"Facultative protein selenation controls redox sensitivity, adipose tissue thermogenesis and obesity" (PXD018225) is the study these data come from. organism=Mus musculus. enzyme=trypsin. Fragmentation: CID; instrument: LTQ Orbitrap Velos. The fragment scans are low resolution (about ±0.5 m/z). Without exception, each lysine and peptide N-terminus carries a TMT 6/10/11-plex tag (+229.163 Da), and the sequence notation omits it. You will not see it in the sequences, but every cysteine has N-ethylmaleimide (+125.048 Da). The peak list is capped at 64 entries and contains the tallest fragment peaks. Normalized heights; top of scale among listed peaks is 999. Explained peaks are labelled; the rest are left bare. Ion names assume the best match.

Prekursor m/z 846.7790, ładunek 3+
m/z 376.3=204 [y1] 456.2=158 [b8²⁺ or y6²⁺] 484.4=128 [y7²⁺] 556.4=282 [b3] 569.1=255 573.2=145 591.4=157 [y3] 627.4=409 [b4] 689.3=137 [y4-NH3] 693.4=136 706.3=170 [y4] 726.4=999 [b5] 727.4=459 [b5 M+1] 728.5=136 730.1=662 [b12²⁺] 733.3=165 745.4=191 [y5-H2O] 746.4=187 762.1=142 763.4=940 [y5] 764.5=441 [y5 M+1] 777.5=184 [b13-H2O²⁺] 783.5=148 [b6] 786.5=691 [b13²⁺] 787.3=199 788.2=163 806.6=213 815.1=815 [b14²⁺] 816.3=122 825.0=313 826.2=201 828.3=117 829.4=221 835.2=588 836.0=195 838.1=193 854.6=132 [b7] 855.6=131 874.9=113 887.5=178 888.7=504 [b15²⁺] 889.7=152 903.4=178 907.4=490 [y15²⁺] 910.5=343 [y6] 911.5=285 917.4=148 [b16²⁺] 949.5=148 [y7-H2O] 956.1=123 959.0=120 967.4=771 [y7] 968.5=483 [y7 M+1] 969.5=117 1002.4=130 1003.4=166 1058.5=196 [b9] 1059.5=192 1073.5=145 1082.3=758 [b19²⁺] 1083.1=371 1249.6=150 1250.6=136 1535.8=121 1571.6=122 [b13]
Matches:
* NIVAVGAGFCDGLGFGDNTK: 0.99
Modified residues: only the fixed ones; Formula: C107[13C]8H178N26[15N]2O34S; Calculated monoisotopic mass: 2537.2990 Da; Precursor error: +6.4 ppm; Share of listed intensity explained: 63%; Cleavages seen: 13 of 19; Source protein: Glycerol-3-phosphate dehydrogenase [NAD(+)], cytoplasmic (Gpd1, P13707); Observed mass: 2537.315 Da